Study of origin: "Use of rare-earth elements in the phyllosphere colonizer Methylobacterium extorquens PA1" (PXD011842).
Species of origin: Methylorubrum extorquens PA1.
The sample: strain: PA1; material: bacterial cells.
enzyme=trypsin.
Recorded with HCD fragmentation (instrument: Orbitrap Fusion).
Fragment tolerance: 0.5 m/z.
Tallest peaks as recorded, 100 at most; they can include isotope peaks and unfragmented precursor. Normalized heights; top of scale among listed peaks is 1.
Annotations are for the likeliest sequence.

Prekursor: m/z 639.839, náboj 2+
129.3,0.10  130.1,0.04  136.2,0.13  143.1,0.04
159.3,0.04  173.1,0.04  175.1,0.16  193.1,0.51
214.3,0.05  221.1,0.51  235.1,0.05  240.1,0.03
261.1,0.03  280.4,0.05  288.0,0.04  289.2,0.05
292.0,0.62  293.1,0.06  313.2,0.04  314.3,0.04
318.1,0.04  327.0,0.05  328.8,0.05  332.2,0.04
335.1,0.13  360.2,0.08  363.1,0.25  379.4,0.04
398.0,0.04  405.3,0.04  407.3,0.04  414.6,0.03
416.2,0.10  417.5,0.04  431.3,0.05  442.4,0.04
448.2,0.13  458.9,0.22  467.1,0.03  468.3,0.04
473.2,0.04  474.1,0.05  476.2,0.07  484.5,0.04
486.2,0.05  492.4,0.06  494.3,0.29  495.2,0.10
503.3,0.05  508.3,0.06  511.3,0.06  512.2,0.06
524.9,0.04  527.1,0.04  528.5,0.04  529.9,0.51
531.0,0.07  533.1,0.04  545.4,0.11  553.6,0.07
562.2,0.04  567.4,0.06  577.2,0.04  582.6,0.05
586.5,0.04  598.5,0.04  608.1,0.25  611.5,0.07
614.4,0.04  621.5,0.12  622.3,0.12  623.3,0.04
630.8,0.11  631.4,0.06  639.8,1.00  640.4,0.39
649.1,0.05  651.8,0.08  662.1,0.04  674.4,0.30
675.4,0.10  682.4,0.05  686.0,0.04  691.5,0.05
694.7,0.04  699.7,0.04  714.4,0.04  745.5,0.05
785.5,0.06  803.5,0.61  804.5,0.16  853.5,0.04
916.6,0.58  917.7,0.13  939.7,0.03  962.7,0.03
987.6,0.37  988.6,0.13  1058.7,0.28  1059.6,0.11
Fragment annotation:
y1 +R: 175.1
y3 +LK: 416.2
y4 +E: 545.4
y5 +E: 674.4
y6 +E: 803.5
y7 +L: 916.6
y7²⁺: 458.9
y8 +A: 987.6
y8²⁺: 494.3
y9 +A: 1058.7
y9²⁺: 529.9
y10²⁺ +Y: 611.5
b2 +GY: 221.1
b3 +A: 292.0
b4 +A: 363.1
b5 +L: 476.2
y6-H2O: 785.5
a2: 193.1
a4: 335.1
parent-H2O²⁺: 630.8
immonium Y: 136.2
y5 M+1: 675.4
y6 M+1: 804.5
y7 M+1: 917.7
y8 M+1: 988.6
y9 M+1: 1059.6
Candidates: {"GYAALEEELKR": "almost certain"}
Modifications: none
Elemental formula: C56H91N15O19
Calculated mass: 1277.6616 Da
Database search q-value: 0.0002
From protein: Transcription elongation factor GreA (greA, A0A1S1P4F8)
Position in protein: 12-22
Neutral mass: 1277.663 Da